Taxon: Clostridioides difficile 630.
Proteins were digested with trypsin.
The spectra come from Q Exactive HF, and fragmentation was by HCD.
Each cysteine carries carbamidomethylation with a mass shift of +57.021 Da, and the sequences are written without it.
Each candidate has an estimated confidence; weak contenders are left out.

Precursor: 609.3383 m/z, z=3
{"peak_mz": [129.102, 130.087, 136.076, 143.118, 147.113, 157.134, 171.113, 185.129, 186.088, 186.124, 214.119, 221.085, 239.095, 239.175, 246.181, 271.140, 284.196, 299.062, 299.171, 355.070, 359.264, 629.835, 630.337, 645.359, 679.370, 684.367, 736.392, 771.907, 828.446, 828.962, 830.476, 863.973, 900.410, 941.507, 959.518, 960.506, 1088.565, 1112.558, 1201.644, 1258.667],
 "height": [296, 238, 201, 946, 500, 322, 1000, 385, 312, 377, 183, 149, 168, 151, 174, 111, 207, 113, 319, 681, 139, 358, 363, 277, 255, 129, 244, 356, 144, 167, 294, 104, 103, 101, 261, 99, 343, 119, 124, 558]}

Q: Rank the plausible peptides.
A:
1) VALANVGLEEGKGNDLVK, 0.99

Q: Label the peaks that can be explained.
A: 129.10 is y1-H2O, 130.09 is y1-NH3, 143.12 is a2, 147.11 is y1, 157.13 is AL-CO internal, 171.11 is b2, 185.13 is AL internal, 186.09 is AN internal, 186.12 is GK internal, 214.12 is NV internal, 246.18 is y2, 271.14 is NVG internal, 284.20 is b3, 299.17 is LAN internal, 359.26 is y3, 629.84 is y12(2+), 630.34 is y12(2+) iso1, 645.36 is y6, 679.37 is y13(2+), 736.39 is y14(2+), 771.91 is y15(2+), 828.45 is y16(2+), 830.48 is y8, 863.97 is y17(2+), 941.51 is y9-H2O, 959.52 is y9, 1088.57 is y10, 1201.64 is y11, 1258.67 is y12

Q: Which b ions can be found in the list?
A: b2 and b3.

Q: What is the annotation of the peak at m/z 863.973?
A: The peak at m/z 863.973 comes from y17(2+), that is, the last 17 residues (ALANVGLEEGKGNDLVK), charge 2+.